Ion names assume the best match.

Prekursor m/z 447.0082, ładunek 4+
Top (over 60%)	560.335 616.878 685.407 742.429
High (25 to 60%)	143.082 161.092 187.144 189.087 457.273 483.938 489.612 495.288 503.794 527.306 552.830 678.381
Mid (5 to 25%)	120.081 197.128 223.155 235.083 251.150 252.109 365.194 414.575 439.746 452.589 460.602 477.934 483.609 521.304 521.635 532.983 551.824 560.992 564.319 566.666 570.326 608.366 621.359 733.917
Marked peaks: y8²⁺ = 503.794 | y9²⁺ = 560.335 | y10²⁺ = 616.878 | y11²⁺ = 685.407 | y11³⁺ = 457.273 | y12²⁺ = 742.429 | y12³⁺ = 495.288 | y13³⁺ = 532.983 | y14³⁺ = 566.666 | b2 = 189.087 | y9-NH3²⁺ = 551.824 | y10-NH3²⁺ = 608.366 | y12-NH3²⁺ = 733.917 | a2 = 161.092 | int. HL-CO = 223.155 | int. HL = 251.150 | int. NH = 252.109 | int. INH = 365.194 | imm. F = 120.081
Interpretation: STINHLITFLRGREK
P(correct): 99%
Next best: none
Modifications: none | Molecular formula: C79H133N25O22 | Theoretical neutral mass: 1784.0057 Da | Precursor error: -1.1 ppm | Explained intensity: 62% | Cleavages seen: 7 of 14 | Protein match: Serine/threonine-protein kinase TOR (LOC113507623, A0A7E5WZH8) | Residues: 370-384 | Neutral mass: 1784.004 Da

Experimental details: Sample organism: Trichoplusia ni. The sample: strain: High Five cells; material: purified recombinant human UBR4/KCMF1/CALM1 complex with copurified insect proteins; extract: HisTrap affinity and size-exclusion purification. The protease here was trypsin. Mass spectrometer: Orbitrap Exploris 480. Fragmentation method: HCD.